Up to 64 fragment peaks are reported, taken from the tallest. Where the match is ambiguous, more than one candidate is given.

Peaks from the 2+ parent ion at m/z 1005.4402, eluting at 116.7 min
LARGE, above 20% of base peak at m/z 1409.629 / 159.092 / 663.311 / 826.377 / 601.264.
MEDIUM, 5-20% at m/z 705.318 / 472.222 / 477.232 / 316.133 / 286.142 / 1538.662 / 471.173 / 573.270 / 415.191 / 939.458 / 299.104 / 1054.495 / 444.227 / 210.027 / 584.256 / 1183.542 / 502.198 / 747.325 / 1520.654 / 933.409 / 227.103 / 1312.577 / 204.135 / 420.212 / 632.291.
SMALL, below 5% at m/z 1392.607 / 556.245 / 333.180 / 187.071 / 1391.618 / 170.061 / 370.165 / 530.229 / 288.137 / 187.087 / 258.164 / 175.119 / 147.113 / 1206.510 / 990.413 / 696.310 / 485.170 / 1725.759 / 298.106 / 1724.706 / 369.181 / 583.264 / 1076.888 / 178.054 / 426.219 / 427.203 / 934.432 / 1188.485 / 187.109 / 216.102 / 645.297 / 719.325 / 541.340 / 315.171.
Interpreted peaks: y1 +K = 147.113, y2 +G = 204.135, y3 +E = 333.180, y4 +S = 420.212, y5 +G = 477.232, y6 +W = 663.311, y7 +Y = 826.377, y8 +I = 939.458, y9 +D = 1054.495, y10 +E = 1183.542, y11 +E = 1312.577, y12 +P = 1409.629, y12++ = 705.318, y13 +E = 1538.662, b2 +AD = 187.071, b3 +V = 286.142, b4 +W = 472.222, b5 +E = 601.264, y2-NH3 = 187.109, y3-H2O = 315.171, y6-H2O = 645.297, y10-H2O++ = 583.264, y12-H2O = 1391.618, y12-NH3 = 1392.607, y12-H2O++ = 696.310, y13-H2O = 1520.654, a4 = 444.227, a5 = 573.270, EP internal = 227.103, WE-CO internal = 288.137, WE internal = 316.133, PEED internal = 471.173, DVWE internal = 530.229, PEEDI internal = 584.256, PEEDIY internal = 747.325, imm(W) = 159.092
Top candidate: ADVWEPEEDIYWGSEGK
Match probability: 99%
Could also be: none in contention
Modified residues: none
Molecular formula: C91H124N20O32
Calculated monoisotopic mass: 2008.8691 Da
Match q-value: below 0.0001
Residues whose order the peaks leave open: A1-D2

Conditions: The protease here was trypsin. The experiment used Q Exactive as its mass spectrometer.